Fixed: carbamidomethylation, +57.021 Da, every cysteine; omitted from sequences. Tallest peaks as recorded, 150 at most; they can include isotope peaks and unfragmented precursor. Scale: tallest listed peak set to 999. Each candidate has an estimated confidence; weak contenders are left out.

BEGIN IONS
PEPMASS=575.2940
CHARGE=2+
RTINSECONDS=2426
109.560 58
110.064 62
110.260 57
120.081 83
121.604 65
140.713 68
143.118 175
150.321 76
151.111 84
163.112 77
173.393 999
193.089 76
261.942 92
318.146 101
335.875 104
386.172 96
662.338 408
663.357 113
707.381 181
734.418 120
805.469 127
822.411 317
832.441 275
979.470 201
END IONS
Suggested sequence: GIM(ox)GLPWMTK (90%)
Calculated mass: 1148.5722 Da | Precursor mass error: +1.1 ppm | Explained intensity: 29% | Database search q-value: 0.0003 | Taxon: Ferrimicrobium acidiphilum | Residues whose order the peaks leave open: G1-I2, G4-L5, P6-K10
Assignments: 662.338 = y5, 832.441 = y7, 979.470 = y8, 318.146 = b3, 143.118 = a2

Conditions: Species of origin: Ferrimicrobium acidiphilum DSM 19497. The peptides come from proteins digested with trypsin. Measured on Orbitrap Fusion (HCD).